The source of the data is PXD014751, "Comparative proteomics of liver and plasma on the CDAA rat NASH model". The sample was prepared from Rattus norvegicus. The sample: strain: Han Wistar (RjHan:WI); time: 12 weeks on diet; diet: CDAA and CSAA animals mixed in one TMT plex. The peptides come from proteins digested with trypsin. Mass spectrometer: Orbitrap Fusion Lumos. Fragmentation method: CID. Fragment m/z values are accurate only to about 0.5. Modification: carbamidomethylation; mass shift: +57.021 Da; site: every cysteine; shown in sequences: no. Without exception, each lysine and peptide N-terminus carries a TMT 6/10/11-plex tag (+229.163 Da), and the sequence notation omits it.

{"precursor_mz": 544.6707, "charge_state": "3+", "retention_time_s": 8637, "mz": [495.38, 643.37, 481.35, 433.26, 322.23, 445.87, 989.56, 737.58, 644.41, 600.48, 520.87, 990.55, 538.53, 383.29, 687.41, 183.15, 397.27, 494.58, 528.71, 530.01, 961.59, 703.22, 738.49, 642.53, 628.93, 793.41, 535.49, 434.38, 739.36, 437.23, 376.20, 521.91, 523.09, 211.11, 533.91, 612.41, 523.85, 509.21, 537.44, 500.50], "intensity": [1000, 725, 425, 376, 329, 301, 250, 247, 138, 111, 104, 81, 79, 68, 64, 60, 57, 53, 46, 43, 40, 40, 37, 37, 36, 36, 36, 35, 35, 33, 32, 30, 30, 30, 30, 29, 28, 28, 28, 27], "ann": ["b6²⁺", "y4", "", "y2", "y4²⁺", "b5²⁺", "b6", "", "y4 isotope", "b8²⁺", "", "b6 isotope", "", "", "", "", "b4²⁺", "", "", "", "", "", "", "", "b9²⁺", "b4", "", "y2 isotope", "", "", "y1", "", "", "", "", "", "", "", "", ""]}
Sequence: RPYFPVPIGK
Posterior probability: 99%
Mods: only the fixed ones
Molecular formula: C74[13C]8H128N16[15N]2O16
Calculated monoisotopic mass: 1630.9965 Da
Precursor mass error: -3.8 ppm
Matched intensity: 67%
Cleavages seen: 5 of 9
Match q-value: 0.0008
Order not fixed by the main ion series: R1-F4, P7-I8